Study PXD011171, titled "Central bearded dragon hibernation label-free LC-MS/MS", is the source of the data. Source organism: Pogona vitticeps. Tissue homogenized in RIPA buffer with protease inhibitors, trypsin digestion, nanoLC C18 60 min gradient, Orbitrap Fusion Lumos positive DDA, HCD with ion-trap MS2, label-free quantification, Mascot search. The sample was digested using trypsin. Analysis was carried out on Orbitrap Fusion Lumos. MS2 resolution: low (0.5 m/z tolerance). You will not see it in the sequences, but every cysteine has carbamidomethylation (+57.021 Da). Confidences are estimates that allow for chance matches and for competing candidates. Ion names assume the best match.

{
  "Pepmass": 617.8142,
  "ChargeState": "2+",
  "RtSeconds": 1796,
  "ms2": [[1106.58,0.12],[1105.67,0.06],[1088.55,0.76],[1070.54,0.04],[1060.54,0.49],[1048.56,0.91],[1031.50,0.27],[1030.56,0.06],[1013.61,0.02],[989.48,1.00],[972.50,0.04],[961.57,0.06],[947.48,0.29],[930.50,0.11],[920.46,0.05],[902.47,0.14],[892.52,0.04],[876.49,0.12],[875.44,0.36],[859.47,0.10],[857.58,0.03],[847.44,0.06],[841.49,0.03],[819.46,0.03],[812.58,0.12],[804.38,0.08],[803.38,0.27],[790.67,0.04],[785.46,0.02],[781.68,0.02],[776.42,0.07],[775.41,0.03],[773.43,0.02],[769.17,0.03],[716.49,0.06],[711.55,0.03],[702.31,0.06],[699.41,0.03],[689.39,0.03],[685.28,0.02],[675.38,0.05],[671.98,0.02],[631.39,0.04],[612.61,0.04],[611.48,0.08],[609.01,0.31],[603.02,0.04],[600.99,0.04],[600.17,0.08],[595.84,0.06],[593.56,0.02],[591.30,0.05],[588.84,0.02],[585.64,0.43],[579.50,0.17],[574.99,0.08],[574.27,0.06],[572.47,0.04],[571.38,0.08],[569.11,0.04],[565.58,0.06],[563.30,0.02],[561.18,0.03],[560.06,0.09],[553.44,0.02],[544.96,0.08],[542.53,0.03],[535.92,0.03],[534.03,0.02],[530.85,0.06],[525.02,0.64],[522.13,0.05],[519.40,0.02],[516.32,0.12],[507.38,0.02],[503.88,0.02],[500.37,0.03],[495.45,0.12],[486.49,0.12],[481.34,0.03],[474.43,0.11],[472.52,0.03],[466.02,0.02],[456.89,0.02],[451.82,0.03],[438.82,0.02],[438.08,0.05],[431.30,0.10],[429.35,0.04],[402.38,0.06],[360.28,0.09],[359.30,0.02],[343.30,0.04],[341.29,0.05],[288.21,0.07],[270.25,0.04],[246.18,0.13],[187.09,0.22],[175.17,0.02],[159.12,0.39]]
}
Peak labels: y2 (246.18), y3 (360.28), y4 (431.30), y6 (716.49), y7 (876.49), y8 (947.48), y8^2+ (474.43), y9 (1048.56), y9^2+ (525.02), b2 (187.09), b3 (288.21), b4 (359.30), b5 (519.40), b6 (675.38), b8 (875.44), b9 (989.48), b9^2+ (495.45), b10 (1088.55), b10^2+ (544.96), y3-NH3 (343.30), y6-NH3 (699.41), y7-NH3 (859.47), y8-NH3 (930.50), y9-H2O (1030.56), y9-NH3 (1031.50), b3-H2O (270.25), b4-H2O (341.29), b9-NH3 (972.50), b10-H2O (1070.54), a2 (159.12), a7 (776.42), a8 (847.44), parent-H2O^2+ (609.01)
Peptide candidates:
* SVTACREANVK, very high
Modifications: only the fixed ones
Monoisotopic mass: 1233.6136 Da
Mass error: +0.2 ppm
Intensity explained: 61%
Bond coverage: 9 of 10
Organism: Pogona vitticeps
Neutral mass: 1233.614 Da
Residues the ladder does not order: S1-V2